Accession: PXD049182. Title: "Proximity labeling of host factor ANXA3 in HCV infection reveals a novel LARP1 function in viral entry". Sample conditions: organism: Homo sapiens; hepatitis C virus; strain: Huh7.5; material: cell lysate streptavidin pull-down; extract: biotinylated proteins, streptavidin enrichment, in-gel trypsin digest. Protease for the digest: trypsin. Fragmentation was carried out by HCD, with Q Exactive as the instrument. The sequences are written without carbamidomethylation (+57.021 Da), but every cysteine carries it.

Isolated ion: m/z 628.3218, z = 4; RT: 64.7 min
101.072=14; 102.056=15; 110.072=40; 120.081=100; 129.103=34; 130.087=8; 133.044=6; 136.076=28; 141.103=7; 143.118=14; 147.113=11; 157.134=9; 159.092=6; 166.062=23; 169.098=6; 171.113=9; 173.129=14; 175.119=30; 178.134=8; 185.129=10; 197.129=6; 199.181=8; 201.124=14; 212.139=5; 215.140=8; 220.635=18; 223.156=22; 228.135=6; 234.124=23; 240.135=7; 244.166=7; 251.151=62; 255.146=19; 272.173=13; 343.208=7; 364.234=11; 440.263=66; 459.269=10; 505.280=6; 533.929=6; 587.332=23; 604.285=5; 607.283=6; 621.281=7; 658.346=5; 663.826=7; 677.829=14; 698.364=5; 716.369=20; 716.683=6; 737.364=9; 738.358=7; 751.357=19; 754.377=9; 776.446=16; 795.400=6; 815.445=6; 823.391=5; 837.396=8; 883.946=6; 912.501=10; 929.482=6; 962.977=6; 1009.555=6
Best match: LHLSGIDANPNALFPPVEFPAPR with a potassium ion in place of a proton (+37.956 Da); the site is not settled
Estimated confidence: probable, 90%
Competing matches: n/a
Precursor neutral mass: 2509.258 Da
Peak identities: 102.056 [immonium E] | 110.072 [immonium H] | 120.081 [immonium F] | 141.103 [int. PA-CO] | 143.118 [int. GI-CO] | 157.134 [int. AL-CO] | 169.098 [int. PA] | 171.113 [int. GI] | 173.129 [int. LS-CO] | 175.119 [y_1] | 185.129 [int. AL] | 197.129 [int. PV] | 201.124 [int. LS] | 220.635 [y_4²⁺] | 223.156 [a_2] | 251.151 [b_2] | 255.146 [y_2-NH3] | 272.173 [y_2] | 343.208 [y_3] | 364.234 [b_3] | 440.263 [y_4] | 505.280 [y_9²⁺] | 587.332 [y_5] | 621.281 [b_12²⁺] | 677.829 [b_13²⁺] | 698.364 [y_6-H2O] | 716.369 [y_6] | 751.357 [b_14²⁺] | 815.445 [y_7] | 912.501 [y_8] | 1009.555 [y_9]